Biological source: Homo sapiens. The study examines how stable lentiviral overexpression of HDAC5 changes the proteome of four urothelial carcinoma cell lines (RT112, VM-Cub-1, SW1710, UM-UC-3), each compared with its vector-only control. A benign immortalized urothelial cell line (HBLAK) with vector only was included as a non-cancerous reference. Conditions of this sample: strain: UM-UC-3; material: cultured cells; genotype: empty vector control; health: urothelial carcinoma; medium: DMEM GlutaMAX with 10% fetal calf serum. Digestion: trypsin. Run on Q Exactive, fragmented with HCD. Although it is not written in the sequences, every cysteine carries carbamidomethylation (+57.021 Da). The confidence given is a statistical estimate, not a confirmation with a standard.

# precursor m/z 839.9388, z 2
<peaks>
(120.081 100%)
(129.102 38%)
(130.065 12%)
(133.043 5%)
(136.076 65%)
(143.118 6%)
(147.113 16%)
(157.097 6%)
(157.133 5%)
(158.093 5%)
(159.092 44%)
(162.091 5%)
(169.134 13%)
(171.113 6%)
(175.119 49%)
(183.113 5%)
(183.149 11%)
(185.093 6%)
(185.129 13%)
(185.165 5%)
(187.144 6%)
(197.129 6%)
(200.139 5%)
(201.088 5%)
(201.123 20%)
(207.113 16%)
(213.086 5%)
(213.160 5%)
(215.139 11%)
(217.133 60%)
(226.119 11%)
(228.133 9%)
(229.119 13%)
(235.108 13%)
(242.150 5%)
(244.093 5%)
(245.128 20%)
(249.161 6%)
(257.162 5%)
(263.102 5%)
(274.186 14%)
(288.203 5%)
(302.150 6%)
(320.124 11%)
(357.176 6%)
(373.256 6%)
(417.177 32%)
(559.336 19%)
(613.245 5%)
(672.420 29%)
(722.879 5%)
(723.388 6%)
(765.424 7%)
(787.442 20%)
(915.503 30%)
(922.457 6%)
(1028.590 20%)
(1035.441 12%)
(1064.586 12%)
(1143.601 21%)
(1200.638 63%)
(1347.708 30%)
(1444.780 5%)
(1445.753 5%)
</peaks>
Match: FSPFGDIQDIWVVR
Estimated probability: 99%
Alternative assignments: -
Mods: none
Chemical formula: C80H115N19O21
Calculated mass: 1677.8515 Da
Precursor mass error: +6.9 ppm
Explained intensity: 65%
Protein: RNA-binding protein 45 (RBM45, Q8IUH3)
Protein positions: 45-58
Organism: Homo sapiens
Labelled peaks: imm F = 120.081, y10 = 1200.638, PF-CO internal = 217.133, y1 = 175.119, imm W = 159.092, PFGD internal = 417.177, y11 = 1347.708, y7 = 915.503, y5 = 672.420, y6 = 787.442, DI-CO internal = 201.123, y8 = 1028.590, PF internal = 245.128, y4 = 559.336, a2 = 207.113, y2 = 274.186, b2 = 235.108, DI internal = 229.119, FGD internal = 320.124, SP internal = 185.093, PFG internal = 302.150, y3 = 373.256, SP-CO internal = 157.097, DIQ internal = 357.176, QD internal = 244.093, y2-NH3 = 257.162, y1-NH3 = 158.093, IQ internal = 242.150, y12(2+) = 722.879